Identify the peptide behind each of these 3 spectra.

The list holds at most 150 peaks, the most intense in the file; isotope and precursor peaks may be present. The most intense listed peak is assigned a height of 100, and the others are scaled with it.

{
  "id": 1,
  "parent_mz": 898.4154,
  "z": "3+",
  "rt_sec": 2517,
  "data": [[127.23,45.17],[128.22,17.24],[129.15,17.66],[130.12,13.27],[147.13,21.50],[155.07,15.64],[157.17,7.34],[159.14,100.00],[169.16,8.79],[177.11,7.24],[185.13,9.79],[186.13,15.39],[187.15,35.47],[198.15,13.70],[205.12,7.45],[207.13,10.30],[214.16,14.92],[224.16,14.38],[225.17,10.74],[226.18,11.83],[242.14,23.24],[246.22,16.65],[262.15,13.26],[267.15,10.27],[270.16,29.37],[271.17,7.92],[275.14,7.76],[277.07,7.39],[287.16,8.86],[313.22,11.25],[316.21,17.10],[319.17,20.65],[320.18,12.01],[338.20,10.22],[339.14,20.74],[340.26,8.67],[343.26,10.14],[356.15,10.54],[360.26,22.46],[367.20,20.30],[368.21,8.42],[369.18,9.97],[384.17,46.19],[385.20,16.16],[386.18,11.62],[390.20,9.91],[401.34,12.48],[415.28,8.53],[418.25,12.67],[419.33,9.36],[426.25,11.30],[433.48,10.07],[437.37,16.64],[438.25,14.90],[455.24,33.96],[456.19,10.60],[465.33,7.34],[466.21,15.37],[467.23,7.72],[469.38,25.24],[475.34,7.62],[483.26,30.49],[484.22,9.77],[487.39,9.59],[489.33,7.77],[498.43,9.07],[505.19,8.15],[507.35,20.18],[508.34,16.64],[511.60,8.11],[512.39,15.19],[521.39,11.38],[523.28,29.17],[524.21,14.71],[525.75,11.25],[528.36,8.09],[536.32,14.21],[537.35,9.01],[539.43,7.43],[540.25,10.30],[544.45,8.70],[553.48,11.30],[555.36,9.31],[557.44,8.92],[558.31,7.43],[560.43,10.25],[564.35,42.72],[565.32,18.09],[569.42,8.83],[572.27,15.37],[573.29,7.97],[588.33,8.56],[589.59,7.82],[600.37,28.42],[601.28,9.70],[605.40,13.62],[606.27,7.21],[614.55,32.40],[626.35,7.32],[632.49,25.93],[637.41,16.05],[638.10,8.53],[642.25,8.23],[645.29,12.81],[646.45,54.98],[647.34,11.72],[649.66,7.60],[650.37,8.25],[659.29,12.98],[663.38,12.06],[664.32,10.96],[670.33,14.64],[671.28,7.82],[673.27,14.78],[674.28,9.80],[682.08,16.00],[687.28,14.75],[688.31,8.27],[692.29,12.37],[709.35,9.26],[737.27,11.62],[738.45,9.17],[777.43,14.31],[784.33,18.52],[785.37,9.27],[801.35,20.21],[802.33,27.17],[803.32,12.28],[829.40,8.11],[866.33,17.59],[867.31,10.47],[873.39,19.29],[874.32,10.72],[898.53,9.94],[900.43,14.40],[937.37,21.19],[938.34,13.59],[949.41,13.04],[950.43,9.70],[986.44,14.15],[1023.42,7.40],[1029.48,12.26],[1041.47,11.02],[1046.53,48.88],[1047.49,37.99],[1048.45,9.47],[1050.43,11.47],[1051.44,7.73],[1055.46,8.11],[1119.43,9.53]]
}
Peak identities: y1 = 147.13, y4 = 536.32, y7²⁺ = 455.24, y5-H2O = 646.45, y5-H2O M+1 = 647.34
Peptide: Q(+0.98)EDLKEMGDVSSGM(+15.99)SSSIMQLYLK - 0.90
Precursor error: -1.4 ppm | Species: Homo sapiens | Neutral mass: 2692.224 Da | Stretches of unproven order: Q1-S17, I18-Q20, L21-L23

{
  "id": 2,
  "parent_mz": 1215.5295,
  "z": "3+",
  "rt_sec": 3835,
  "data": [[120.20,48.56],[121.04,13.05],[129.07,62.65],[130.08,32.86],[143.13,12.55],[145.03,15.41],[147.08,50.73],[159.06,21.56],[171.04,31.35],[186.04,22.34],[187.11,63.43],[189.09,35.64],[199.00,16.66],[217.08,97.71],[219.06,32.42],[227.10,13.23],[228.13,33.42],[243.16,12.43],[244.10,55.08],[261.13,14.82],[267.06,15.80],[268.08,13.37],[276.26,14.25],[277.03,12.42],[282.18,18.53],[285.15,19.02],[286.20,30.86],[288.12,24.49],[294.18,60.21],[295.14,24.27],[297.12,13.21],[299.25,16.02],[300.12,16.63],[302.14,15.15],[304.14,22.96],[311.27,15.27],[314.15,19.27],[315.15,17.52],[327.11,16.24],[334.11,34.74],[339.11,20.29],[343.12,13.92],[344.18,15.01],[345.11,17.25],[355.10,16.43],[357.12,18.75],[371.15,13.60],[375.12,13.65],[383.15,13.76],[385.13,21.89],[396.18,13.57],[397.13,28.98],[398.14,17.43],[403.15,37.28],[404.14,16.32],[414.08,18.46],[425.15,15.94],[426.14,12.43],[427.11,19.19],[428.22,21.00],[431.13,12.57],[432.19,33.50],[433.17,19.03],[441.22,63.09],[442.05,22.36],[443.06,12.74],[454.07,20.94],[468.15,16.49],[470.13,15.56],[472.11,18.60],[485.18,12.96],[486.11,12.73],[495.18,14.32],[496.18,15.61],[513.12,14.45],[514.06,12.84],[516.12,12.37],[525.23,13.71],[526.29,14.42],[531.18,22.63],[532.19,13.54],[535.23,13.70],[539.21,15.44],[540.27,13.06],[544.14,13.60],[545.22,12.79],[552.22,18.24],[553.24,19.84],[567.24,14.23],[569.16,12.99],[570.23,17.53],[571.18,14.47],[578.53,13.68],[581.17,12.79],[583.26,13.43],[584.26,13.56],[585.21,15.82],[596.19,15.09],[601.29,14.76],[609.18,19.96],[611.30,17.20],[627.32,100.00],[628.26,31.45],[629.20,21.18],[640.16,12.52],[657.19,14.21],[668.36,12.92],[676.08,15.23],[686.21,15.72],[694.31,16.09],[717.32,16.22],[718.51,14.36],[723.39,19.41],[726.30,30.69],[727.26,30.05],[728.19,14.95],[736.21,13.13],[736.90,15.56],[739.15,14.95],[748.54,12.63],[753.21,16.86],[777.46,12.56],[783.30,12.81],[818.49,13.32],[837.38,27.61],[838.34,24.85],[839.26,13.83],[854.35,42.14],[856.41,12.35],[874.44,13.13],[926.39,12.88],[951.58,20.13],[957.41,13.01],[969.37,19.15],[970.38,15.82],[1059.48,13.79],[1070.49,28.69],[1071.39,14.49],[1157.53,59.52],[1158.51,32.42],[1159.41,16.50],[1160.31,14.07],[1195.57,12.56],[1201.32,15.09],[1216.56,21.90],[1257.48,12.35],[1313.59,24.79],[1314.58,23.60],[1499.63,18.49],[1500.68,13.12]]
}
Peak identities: y1 = 147.08, y2 = 294.18, y3 = 441.22, y4 = 570.23, y5 = 627.32, y6 = 726.30, y7 = 854.35, y8 = 969.37, y9 = 1070.49, y10 = 1157.53, y12 = 1313.59, y14 = 1499.63, b2 = 217.08, b3 = 288.12, b4 = 403.15, y1-H2O = 129.07, y4-H2O = 552.22, y4-NH3 = 553.24, y7-NH3 = 837.38, b2-H2O = 199.00, b4-H2O = 385.13, b5-H2O = 472.11, a2 = 189.09, F immonium = 120.20, y3 M+1 = 442.05, y5 M+1 = 628.26, y9 M+1 = 1071.39, y10 M+1 = 1158.51, y12 M+1 = 1314.58, y14 M+1 = 1500.68
Peptide: TDADSESDNSDNNTIFVQGLGEGVSTDQVGEFFK plus a sodium ion in place of a proton (+21.982 Da), site not determined - 0.90
Species: Homo sapiens | Neutral mass: 3643.567 Da

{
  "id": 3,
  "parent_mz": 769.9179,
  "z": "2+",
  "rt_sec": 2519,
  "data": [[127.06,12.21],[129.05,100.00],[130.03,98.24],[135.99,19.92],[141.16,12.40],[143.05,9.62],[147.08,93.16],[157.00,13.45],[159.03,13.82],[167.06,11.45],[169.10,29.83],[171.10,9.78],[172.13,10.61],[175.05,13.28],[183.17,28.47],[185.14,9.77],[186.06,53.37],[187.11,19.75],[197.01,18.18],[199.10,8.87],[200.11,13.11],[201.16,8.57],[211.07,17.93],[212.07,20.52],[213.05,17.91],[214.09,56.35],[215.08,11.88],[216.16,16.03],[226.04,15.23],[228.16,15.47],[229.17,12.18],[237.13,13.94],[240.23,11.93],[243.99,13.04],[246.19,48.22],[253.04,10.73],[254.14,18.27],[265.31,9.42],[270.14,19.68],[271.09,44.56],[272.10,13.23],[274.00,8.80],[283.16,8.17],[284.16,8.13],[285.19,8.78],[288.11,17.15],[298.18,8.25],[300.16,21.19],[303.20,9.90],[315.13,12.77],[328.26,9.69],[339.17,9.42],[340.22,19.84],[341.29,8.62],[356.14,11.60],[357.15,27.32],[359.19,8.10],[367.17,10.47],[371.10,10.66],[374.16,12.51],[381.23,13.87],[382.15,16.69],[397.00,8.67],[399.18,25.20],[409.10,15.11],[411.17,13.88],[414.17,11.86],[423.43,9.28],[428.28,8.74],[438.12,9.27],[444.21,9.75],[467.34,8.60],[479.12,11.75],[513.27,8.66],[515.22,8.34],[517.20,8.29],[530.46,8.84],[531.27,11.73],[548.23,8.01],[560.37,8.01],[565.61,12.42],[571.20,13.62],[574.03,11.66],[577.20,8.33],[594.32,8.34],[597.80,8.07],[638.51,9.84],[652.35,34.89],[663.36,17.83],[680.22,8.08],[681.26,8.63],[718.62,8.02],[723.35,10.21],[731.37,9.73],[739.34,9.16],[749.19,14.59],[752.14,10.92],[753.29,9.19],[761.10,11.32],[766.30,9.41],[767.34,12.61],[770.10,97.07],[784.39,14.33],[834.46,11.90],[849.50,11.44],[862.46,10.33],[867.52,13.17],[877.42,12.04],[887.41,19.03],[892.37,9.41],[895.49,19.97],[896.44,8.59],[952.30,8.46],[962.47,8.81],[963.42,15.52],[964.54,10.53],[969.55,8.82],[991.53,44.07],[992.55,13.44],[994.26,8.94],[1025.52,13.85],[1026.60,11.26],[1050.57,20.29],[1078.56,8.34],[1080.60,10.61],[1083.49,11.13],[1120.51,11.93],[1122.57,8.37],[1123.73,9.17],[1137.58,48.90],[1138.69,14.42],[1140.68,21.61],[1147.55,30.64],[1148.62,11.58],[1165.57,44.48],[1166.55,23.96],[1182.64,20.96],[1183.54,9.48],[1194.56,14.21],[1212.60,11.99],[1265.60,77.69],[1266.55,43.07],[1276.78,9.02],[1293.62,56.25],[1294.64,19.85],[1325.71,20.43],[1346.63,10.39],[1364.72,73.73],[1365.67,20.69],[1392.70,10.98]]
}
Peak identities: y1 = 147.08, y2 = 246.19, y3 = 374.16, y5 = 548.23, y8 = 887.41, y10 = 1140.68, y12 = 1325.71, b2 = 214.09, b3 = 271.09, b4 = 399.18, b6 = 652.35, b8 = 862.46, b9 = 991.53, b10 = 1078.56, b11 = 1165.57, b12 = 1293.62, b13 = 1392.70, y1-H2O = 129.05, y2-H2O = 228.16, y3-NH3 = 357.15, y9-H2O = 1025.52, y10-H2O = 1122.57, b2-NH3 = 197.01, b3-H2O = 253.04, b3-NH3 = 254.14, b4-H2O = 381.23, b4-NH3 = 382.15, b5-NH3 = 479.12, b7-H2O = 731.37, b11-H2O = 1147.55, a2 = 186.06, y4-NH3 or y8²⁺ = 444.21, p-H2O²⁺ = 761.10, b9 M+1 = 992.55, y9-H2O M+1 = 1026.60, b11-H2O M+1 = 1148.62, b11 M+1 = 1166.55, b12 M+1 = 1294.64
Peptide: VNGQPRPLESSQVK - 0.99
Precursor error: -0.0 ppm | Species: Homo sapiens | Neutral mass: 1537.821 Da | Specificity: one end was not made by the enzyme | Stretches of unproven order: V1-N2, P5-R6, P7-L8

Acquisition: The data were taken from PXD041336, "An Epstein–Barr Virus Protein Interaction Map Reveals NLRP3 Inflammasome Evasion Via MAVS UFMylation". The sample was prepared from Homo sapiens. Experimental condition: strain: P3HR-1 ZHT/RHT (Burkitt lymphoma B cell line, type II EBV); material: cells; genotype: doxycycline-inducible HA-tagged EBV ORF; treatment: lytic induction (4-hydroxytamoxifen 400 nM and sodium butyrate 500 µM) plus doxycycline 5 µg/ml bait induction; time: 24 h lytic induction, 15 h doxycycline; medium: RPMI-1640 with 10% FBS; extract: anti-HA affinity purification, HA peptide elution. Cleavage enzyme: trypsin. Instrument: Orbitrap Fusion Lumos; fragmentation: HCD. The fragment scans are low resolution (about ±0.5 m/z).